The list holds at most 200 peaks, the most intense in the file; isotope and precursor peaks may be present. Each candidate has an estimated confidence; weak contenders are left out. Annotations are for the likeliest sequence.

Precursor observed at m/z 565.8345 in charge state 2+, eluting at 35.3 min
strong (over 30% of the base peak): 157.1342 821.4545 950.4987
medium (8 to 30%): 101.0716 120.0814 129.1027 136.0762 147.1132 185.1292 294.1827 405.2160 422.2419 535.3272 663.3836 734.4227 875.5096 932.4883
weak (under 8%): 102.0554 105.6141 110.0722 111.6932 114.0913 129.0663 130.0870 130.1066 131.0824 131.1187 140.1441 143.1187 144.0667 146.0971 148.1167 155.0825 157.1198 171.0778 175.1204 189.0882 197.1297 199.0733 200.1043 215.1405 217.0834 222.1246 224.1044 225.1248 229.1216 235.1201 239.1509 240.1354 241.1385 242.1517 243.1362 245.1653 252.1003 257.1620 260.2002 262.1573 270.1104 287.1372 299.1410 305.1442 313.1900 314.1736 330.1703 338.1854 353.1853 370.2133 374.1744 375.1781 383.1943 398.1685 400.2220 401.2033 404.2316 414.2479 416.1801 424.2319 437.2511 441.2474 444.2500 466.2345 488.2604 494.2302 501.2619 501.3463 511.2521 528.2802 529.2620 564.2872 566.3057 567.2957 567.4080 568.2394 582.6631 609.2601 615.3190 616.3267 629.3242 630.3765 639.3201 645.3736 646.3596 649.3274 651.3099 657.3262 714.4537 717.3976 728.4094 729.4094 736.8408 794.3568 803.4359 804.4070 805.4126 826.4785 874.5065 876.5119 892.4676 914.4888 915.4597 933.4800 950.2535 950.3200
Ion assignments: 101.0716 -> Q immonium | 102.0554 -> E immonium | 120.0814 -> F immonium | 129.1027 -> y1-H2O | 130.0870 -> y1-NH3 | 130.1066 -> y1-H2O+i | 147.1132 -> y1 | 148.1167 -> y1+i | 239.1509 -> b2-H2O | 240.1354 -> b2-NH3 | 241.1385 -> b2-NH3+i | 257.1620 -> b2 | 260.2002 -> y2 | 501.3463 -> y4 | 630.3765 -> y5 | 874.5065 -> y7
ID: KQPFELQIK, good, 90%
Modifications: none | Calculated mass: 1129.6495 Da | Error: +4.3 ppm | Share of listed intensity explained: 14% | Backbone bonds with an ion: 5 of 8 | Source protein: Asparagine--tRNA ligase, mitochondrial (SLM5, P25345) | Measured neutral mass: 1129.654 Da

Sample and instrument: Derived from Saccharomyces cerevisiae. Experimental condition: material: mitochondria; genotype: wild type; method: Orbitrap Exploris 480, DDA positive mode. Digest: trypsin. Fragment ions were generated by HCD.